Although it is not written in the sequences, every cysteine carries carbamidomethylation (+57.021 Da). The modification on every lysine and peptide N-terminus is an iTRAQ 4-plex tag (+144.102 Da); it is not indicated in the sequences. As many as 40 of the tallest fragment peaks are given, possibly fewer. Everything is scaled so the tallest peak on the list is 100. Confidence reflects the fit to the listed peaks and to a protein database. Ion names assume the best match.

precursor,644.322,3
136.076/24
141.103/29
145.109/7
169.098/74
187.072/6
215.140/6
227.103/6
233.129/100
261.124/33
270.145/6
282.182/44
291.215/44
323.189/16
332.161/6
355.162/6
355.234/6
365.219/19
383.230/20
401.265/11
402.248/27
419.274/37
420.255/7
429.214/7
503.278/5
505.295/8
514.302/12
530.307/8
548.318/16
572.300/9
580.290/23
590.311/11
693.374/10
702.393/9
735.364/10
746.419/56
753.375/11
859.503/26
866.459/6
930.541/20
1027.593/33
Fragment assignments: y1 +K (291.22) | y2 +E (420.26) | y3 +C (580.29) | y4 +L (693.37) | b3 +VVC (503.28) | b4 +S (590.31) | b5 +Y (753.38) | b6 +L (866.46) | y2-18 (402.25) | b4-18 (572.30) | b5-18 (735.36) | immonium Y (136.08) | cleaved tag (145.11)
Best candidate: VVCSYLGEN(+0.98)ALCEK
Confidence: 0.90
Matched intensity: 24% | Backbone bonds with an ion: 8 of 13 | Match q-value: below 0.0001 | Measured neutral mass: 1929.944 Da | Residues whose order the peaks leave open: V1-C3, G7-A10

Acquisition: Organism(s): Mus musculus. Sample conditions: material: sperm; itraq mix: Cmtm4 knockout and wild type. The digest was prepared with trypsin. MS instrument: Q Exactive.